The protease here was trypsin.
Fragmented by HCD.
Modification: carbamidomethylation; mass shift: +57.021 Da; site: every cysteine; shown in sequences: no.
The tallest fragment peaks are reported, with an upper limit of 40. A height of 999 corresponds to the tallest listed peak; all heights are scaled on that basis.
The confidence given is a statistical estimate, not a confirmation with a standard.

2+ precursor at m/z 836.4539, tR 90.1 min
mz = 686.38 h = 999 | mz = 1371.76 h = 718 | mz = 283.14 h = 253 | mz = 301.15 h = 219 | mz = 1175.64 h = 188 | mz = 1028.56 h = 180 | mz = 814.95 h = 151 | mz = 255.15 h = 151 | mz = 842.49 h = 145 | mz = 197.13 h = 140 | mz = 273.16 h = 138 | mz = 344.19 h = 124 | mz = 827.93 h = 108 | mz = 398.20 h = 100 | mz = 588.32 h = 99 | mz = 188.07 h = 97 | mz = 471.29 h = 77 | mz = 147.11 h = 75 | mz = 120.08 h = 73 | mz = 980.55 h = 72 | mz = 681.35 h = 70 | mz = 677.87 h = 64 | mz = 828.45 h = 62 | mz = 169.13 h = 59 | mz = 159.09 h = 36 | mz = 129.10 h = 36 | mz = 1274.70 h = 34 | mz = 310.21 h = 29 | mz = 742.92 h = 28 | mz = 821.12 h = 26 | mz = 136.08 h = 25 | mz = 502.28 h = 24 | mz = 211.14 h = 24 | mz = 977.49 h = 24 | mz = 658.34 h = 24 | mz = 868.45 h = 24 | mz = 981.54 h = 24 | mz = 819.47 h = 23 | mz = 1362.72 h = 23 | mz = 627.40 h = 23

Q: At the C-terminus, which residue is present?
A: K = lysine.

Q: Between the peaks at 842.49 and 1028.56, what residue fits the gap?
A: Taking the difference yields 186.07, in agreement with tryptophan (W), residue mass 186.08.

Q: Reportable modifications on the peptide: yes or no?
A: Yes, this peptide has carbamylation on the N-terminus.

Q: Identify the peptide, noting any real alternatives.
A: [Carbamyl]-GSIPVFWSQRPNLK (confident, 99%)

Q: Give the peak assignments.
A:
686.38 y11^2
1371.76 y11
283.14 b3-H2O
301.15 b3
1175.64 y9
1028.56 y8
842.49 y7
197.13 int. PV
273.16 a3
344.19 int. PVF
827.93 precursor-NH3^2
398.20 b4
588.32 y9^2
188.07 b2
471.29 y4
147.11 y1
120.08 imm(F)
677.87 y11-NH3^2
169.13 int. PV-CO
159.09 imm(W)
129.10 y1-H2O
1274.70 y10
310.21 int. IPV
742.92 y12^2
211.14 int. IP
627.40 y5

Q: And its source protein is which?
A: Phosphatidylinositol-3-phosphatase SAC1 (SACM1L, Q9NTJ5), residues 258 to 271.

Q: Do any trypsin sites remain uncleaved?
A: None were missed.